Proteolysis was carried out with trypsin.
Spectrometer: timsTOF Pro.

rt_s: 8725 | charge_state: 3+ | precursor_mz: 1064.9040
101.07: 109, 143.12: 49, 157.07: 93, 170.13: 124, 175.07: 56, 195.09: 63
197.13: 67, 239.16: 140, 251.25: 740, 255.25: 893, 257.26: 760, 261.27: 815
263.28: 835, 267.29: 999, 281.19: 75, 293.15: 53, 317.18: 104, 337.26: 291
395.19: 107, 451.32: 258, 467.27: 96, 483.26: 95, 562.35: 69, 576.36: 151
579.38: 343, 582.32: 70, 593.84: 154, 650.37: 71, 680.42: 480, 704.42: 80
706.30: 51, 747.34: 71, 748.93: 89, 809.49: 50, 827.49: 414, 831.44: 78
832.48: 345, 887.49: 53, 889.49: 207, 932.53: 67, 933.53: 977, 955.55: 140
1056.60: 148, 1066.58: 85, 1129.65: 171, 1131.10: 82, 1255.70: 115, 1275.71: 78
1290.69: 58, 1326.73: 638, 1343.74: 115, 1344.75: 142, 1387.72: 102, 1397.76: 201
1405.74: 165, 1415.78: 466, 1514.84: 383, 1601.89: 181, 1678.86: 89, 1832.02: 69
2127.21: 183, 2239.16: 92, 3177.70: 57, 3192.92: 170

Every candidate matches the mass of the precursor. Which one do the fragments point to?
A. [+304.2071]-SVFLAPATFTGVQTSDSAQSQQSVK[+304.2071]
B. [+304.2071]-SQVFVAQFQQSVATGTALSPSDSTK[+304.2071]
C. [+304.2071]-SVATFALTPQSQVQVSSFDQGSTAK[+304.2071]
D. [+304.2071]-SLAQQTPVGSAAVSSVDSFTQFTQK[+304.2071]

D, [+304.2071]-SLAQQTPVGSAAVSSVDSFTQFTQK[+304.2071].

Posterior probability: 0.99
Fragment matches:
175.07,internal-SS
197.13,internal-PV
451.32,y1
483.26,internal-PVGSAA
562.35,y2-NH3
576.36,b3
579.38,y2
680.42,y3
704.42,b4
809.49,y4-H2O
827.49,y4
832.48,b5
933.53,b6
955.55,y5
1056.60,y6
1129.65,b8
1255.70,b10-H2O
1290.69,y8
1326.73,b11-H2O
1344.75,b11
1387.72,y9-H2O
1397.76,b12-H2O
1405.74,y9
1415.78,b12
1514.84,b13
1601.89,b14
1678.86,y12